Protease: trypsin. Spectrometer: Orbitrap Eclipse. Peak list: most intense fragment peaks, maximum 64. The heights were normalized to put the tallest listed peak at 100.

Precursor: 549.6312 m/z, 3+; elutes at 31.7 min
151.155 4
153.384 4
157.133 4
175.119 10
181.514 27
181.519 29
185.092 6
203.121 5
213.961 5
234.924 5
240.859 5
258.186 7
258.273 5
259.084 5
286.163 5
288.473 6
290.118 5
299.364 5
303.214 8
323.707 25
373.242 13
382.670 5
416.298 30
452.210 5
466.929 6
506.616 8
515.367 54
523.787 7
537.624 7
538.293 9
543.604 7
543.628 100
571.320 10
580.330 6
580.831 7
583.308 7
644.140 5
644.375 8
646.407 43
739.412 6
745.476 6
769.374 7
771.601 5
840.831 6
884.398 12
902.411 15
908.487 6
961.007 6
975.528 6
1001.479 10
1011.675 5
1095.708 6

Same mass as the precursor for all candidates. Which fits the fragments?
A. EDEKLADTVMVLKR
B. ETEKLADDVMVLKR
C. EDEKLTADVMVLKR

(B)
Matched b and y ions stand at 11 for A, 15 for B and 11 for C.

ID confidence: firm
Annotated peaks: y1 = 175.119, y4^2 = 258.186, y2 = 303.214, y5^2 = 323.707, y6^2 = 373.242, y3 = 416.298, y13^3 = 506.616, y4 = 515.367, y9^2 = 523.787, p-H2O^3 = 543.628, y10-H2O^2 = 571.320, y10^2 = 580.330, y10^2+i = 580.831, b5-H2O = 583.308, y11^2 = 644.375, y5 = 646.407, y6 = 745.476, b7-H2O = 769.374, b8-H2O = 884.398, b8 = 902.411, y8 = 975.528, b9 = 1001.479